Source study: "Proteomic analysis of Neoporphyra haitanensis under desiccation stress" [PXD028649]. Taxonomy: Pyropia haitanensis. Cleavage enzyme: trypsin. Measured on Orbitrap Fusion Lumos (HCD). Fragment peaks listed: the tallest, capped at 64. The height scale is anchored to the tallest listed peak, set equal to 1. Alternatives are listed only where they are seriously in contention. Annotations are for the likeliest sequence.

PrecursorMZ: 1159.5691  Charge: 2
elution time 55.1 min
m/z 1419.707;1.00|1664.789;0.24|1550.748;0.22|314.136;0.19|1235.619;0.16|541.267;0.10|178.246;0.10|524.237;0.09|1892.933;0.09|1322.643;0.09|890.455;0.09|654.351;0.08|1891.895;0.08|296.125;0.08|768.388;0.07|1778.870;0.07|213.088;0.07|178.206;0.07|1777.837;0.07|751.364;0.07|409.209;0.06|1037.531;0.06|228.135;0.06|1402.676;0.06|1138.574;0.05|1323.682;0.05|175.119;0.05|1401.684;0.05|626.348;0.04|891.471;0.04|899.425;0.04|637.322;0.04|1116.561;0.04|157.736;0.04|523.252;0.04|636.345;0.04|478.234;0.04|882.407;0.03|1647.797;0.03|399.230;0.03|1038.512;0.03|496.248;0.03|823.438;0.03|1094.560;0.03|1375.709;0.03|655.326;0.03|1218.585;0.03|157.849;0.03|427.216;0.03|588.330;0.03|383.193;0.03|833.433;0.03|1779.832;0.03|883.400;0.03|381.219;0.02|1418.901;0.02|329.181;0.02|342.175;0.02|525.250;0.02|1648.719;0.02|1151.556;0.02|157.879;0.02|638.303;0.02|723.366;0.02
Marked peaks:
- y1, 175.12
- b2, 213.09
- internal-IN, 228.14
- b3-H2O, 296.13
- b3, 314.14
- internal-TIN, 329.18
- internal-NLN, 342.18
- internal-PSPT, 383.19
- b4-H2O, 409.21
- b4, 427.22
- b5-H2O, 523.25
- b5-NH3, 524.24
- b5, 541.27
- y5, 588.33
- a6, 626.35
- b6-H2O, 636.35
- b6-NH3, 637.32
- b6, 654.35
- b7-NH3, 751.36
- b7, 768.39
- y8, 833.43
- b8-NH3, 882.41
- y9, 890.46
- b8, 899.43
- y10, 1037.53
- y11, 1138.57
- y12-NH3, 1218.59
- y12, 1235.62
- y13, 1322.64
- y14-H2O, 1401.68
- y14-NH3, 1402.68
- y14, 1419.71
- y15, 1550.75
- y16, 1664.79
- y17, 1777.84
- y18, 1891.90
Candidate sequences:
1. PDTINLNMPSPTFGGSTGGWLR (confident)
Modifications: none
Error: +3.2 ppm
Bond coverage: 15 of 21
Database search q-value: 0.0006
Neutral mass: 2317.124 Da